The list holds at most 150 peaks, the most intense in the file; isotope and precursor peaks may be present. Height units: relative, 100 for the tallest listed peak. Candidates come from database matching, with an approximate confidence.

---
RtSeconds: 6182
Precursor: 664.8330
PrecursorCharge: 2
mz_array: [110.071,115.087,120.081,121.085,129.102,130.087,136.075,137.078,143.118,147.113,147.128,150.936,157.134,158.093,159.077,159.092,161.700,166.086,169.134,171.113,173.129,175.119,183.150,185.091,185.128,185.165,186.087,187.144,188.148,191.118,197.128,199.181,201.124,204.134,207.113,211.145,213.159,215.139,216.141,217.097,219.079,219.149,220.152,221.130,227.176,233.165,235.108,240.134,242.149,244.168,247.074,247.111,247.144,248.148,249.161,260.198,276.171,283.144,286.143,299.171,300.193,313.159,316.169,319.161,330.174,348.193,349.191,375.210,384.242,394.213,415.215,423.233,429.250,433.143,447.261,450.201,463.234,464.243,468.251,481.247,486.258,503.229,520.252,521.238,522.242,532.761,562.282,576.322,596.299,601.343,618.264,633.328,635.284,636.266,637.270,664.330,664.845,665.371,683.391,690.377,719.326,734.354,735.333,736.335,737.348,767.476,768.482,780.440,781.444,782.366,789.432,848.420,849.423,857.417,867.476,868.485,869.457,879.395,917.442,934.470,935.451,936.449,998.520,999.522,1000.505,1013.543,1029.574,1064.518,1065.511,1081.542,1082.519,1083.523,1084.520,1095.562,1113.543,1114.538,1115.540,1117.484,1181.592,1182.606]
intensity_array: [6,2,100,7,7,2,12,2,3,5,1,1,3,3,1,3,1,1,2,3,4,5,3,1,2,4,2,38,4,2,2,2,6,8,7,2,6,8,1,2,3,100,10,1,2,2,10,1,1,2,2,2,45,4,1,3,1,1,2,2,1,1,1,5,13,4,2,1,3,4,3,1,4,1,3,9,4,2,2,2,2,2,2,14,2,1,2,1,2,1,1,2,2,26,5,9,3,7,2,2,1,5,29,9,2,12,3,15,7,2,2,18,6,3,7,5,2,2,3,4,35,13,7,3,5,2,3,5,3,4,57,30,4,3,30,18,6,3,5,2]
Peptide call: TLEHLQSGQMGK
Confidence in the match: very likely, 95%
Calculated mass: 1327.6554 Da | Explained intensity: 16% | Backbone bonds with an ion: 7 of 11 | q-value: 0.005
Explained peaks: y1 at 147.113 | y2 at 204.134 | y4 at 463.234 | y5 at 520.252 | y7 at 735.333 | y8 at 848.420 | b2 at 215.139 | b4 at 481.247 | y1-H2O at 129.102 | y1-NH3 at 130.087 | y5-NH3 at 503.229 | b2-H2O at 197.128 | b5-H2O at 576.322 | a2 at 187.144 | H immonium at 110.071 | a2 isotope at 188.148 | b2 isotope at 216.141 | y7 isotope at 736.335 | y8 isotope at 849.423

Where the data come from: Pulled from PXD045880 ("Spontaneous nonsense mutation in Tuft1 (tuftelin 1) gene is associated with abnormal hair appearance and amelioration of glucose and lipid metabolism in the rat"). Organism: Rattus norvegicus. The study asks how a spontaneous nonsense mutation in the Tuft1 gene, found in the BXH6 recombinant inbred rat strain, affects glucose and lipid metabolism. Liver proteomes of four wild-type and four Tuft1 mutant BXH6 rats were compared by label-free DDA proteomics. Conditions of this sample: strain: BXH6 recombinant inbred; material: liver; genotype: wild type. Protein cleavage by trypsin. The instrument in this experiment was Orbitrap Exploris 480; ions were fragmented by HCD.